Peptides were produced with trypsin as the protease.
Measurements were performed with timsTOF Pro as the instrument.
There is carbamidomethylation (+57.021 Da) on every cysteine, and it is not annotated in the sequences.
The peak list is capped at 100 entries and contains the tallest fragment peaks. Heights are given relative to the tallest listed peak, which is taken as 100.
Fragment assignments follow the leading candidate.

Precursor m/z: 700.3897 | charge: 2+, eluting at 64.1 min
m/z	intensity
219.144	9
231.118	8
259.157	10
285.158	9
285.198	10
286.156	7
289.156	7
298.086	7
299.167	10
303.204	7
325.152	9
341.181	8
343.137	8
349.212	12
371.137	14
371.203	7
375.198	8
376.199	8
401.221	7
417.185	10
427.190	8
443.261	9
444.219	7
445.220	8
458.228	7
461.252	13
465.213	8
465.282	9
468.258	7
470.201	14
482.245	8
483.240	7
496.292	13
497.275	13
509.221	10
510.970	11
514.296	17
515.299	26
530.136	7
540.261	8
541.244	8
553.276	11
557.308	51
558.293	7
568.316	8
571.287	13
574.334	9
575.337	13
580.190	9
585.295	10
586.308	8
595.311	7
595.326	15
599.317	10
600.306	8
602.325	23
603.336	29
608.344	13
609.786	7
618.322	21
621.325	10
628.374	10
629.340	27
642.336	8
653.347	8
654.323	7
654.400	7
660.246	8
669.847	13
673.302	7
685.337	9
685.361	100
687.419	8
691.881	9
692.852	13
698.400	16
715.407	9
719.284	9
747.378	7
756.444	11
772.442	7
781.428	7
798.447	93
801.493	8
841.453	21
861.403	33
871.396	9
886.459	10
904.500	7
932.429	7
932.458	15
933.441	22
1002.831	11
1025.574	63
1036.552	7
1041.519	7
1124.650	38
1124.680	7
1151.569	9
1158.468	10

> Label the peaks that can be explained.
y3 at 303.204 | b4 at 375.198 | y5-NH3 at 497.275 | y5 at 514.296 | a6 at 574.334 | b6-NH3 at 585.295 | b6 at 602.325 | y7 at 685.361 | a7 at 687.419 | precursor-NH3++ at 691.881 | b7-NH3 at 698.400 | b7 at 715.407 | b8 at 772.442 | y8-NH3 at 781.428 | y8 at 798.447 | y10 at 1025.574 | y11 at 1124.650

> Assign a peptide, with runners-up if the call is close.
AGFVNIIGNPNVGK
Certainty: firm
Other candidates: n/a

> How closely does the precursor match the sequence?
Against the calculated m/z of 700.3883, the error is +2.1 ppm.

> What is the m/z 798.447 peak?
m/z: 798.447 | Ion: y8 | Description: the last 8 residues (IGNPNVGK), charge 1+

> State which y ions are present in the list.
y3, y5, y7, y8, y10 and y11.

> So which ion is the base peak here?
m/z 685.361 is labelled y7, which refers to the last 7 residues (GNPNVGK), charge 1+.